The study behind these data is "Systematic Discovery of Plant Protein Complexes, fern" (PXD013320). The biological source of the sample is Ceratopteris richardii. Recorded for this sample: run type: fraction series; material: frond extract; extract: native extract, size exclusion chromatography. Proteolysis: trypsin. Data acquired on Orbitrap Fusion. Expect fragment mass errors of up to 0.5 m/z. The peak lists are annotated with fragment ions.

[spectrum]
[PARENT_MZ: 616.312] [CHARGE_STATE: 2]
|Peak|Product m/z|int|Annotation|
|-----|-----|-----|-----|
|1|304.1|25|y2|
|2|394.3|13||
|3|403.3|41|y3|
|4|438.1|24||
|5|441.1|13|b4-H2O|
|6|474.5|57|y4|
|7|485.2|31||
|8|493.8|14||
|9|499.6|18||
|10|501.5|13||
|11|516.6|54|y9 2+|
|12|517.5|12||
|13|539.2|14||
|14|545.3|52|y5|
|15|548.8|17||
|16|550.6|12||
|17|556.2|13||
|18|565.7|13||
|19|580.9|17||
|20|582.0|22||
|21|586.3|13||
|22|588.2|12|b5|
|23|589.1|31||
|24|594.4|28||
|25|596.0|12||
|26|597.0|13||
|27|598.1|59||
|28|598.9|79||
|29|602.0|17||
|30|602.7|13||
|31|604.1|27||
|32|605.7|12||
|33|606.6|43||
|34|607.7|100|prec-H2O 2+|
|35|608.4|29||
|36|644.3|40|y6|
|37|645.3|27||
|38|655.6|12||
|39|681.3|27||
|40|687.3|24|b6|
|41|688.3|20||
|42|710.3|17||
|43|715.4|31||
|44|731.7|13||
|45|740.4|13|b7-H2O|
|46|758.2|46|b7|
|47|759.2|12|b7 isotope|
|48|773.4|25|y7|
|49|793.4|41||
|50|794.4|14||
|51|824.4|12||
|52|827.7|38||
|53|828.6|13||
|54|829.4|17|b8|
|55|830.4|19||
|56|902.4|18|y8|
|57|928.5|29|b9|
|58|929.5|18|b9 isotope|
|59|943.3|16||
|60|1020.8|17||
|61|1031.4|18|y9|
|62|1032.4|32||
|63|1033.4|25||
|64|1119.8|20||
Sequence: LSEEEVAAVER 99%
Elemental formula: C51H86N14O21 | Cleavages seen: 8 of 10 | Protein match: RCK N-terminal domain-containing protein (KP509_31G038300, A0A8T2QZ52) | Location: 280-290 | Precursor neutral mass: 1230.609 Da